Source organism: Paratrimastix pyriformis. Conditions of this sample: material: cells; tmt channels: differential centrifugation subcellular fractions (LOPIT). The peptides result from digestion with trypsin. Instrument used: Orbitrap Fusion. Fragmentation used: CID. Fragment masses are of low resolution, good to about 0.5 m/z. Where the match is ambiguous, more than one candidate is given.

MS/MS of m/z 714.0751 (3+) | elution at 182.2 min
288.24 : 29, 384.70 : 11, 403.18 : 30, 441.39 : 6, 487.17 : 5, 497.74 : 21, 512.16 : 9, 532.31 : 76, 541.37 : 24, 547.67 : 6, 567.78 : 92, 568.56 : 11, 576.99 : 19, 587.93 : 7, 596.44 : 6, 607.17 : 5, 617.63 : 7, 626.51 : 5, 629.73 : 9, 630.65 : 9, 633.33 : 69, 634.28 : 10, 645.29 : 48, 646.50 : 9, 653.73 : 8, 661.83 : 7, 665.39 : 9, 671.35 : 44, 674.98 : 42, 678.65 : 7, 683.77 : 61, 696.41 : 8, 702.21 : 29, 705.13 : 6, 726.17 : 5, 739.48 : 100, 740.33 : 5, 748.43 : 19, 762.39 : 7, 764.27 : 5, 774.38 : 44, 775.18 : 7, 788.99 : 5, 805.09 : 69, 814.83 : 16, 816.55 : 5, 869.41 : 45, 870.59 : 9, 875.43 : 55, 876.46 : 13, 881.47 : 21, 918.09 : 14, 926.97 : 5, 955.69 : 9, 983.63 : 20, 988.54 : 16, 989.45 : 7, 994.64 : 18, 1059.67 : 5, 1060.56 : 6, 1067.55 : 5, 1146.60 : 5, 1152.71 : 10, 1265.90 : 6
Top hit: (+229.16)-LGGDVPLLSALTELEDLR
Confidence: 0.99
PTMs: a TMT 6/10/11-plex tag on the N-terminus; Precursor error: +2.1 ppm; Matched intensity: 80%; Protein match: Uncharacterized protein (PAPYR_6596, A0ABQ8UHX1); Position in protein: 205-222; Protein's organism: Paratrimastix pyriformis; Observed mass: 2139.203 Da; Order not shown by the fragments: L1-V5
Fragment ions: b13-H2O++ (739.48), b10-H2O++ (567.78), y4 (532.31), b14++ (805.09), b11++ (633.33), b12++ (683.77), y7 (875.43), y5 (645.29), b15++ (869.41), y6 (774.38), b5 (671.35), b12-H2O++ (674.98), y3 (403.18), y2 (288.24), b9++ (541.37), b7 (881.47), b8++ (497.74), b17++ (983.63), b13++ (748.43), b10++ (576.99), b8 (994.64), y8 (988.54), b16-H2O++ (918.09), y7 M+1 (876.46), b6++ (384.70), b10 (1152.71), y8 M+1 (989.45), y6 M+1 (775.18), y10 (1146.60), y9 (1059.67), b16++ (926.97)